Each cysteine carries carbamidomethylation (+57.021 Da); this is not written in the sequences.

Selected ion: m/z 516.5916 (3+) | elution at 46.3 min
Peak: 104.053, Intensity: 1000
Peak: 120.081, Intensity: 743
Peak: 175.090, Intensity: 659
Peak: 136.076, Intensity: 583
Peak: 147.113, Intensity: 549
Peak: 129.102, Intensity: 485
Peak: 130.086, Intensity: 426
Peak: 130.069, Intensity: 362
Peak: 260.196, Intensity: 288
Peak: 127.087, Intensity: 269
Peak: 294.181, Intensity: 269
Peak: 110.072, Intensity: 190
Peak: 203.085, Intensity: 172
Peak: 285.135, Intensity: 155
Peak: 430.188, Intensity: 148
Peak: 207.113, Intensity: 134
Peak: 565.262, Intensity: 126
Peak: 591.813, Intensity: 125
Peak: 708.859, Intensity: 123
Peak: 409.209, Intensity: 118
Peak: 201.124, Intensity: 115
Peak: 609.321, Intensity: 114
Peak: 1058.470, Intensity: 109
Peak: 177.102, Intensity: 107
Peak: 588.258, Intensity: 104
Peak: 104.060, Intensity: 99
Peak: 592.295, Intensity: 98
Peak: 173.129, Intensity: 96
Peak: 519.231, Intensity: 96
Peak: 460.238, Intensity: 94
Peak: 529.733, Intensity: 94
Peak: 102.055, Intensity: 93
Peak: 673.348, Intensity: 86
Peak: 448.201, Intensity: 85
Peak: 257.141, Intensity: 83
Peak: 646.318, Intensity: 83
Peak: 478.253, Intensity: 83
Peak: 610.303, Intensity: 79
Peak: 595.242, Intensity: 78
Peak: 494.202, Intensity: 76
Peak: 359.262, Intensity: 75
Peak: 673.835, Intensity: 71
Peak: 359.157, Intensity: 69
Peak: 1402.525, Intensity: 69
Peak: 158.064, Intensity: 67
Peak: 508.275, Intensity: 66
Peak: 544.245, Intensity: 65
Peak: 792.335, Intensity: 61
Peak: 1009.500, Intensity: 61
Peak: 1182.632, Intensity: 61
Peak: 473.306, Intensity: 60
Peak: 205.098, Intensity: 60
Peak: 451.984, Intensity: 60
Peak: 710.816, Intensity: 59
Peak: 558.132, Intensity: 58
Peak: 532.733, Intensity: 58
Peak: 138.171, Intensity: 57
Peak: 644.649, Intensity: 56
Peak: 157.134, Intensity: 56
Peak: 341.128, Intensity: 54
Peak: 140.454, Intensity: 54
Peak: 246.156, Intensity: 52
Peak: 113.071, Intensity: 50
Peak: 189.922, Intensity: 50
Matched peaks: {"104.053": "imm. M", "175.090": "a2", "136.076": "imm. Y", "147.113": "y1", "129.102": "y1-H2O", "130.086": "y1-NH3", "260.196": "y2", "203.085": "b2", "591.813": "y11++", "708.859": "y13++", "592.295": "y5-H2O", "673.348": "y12++", "359.262": "y3", "1182.632": "y11", "473.306": "y4"}
Best hit: MAYSAGLMIDNVLK plus a sodium ion in place of a proton (+21.982 Da), site not determined (very likely, 90%)
Neutral mass: 1546.753 Da

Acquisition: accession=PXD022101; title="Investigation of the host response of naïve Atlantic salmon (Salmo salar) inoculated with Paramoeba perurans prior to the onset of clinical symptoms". The biological material was derived from Salmo salar. Sample details: material: blood serum. The protease used was trypsin. Fragment spectra were generated by HCD and measured on Q Exactive.